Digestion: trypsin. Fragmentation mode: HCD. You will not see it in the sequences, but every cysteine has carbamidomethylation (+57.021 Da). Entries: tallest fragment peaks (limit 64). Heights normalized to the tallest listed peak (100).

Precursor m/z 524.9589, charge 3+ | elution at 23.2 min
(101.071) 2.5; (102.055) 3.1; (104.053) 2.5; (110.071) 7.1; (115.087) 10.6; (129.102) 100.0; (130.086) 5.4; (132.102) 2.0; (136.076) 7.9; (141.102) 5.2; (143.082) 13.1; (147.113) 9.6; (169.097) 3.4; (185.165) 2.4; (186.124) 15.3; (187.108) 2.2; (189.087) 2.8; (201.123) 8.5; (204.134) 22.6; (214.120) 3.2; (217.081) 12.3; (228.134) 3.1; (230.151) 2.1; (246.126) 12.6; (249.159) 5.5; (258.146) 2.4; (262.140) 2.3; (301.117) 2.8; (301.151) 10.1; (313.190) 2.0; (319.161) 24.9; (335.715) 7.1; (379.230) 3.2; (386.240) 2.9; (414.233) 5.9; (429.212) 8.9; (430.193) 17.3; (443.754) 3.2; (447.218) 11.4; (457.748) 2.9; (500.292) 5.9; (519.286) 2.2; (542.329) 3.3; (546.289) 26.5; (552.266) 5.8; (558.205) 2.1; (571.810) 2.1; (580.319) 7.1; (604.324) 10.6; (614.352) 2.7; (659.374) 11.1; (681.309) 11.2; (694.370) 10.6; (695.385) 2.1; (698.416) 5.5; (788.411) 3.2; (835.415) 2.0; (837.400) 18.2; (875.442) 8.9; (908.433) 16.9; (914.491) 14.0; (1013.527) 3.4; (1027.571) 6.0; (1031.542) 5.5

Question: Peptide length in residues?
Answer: Length: 15 residues.

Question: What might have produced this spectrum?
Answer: GKDIKGVSEIVQN(+0.98)GK, near certain

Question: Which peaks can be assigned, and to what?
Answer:
mz,ion
101.071,imm. Q
102.055,imm. E
129.102,y1-H2O
130.086,y1-NH3
147.113,y1
169.097,b2-NH3
186.124,b2
187.108,y2-NH3
189.087,internal SE-CO
204.134,y2
217.081,internal SE
228.134,internal VQ
301.151,b3
319.161,y3
386.240,a4
414.233,b4
429.212,y4-H2O
430.193,y4-NH3
447.218,y4
457.748,b9(2+)
519.286,precursor-NH3(3+)
542.329,b5
546.289,y5
571.810,y11-NH3(2+)
580.319,y11(2+)
659.374,y6
694.370,y13(2+)
698.416,b7
788.411,y7
875.442,y8
914.491,b9
1013.527,y10-H2O
1027.571,b10
1031.542,y10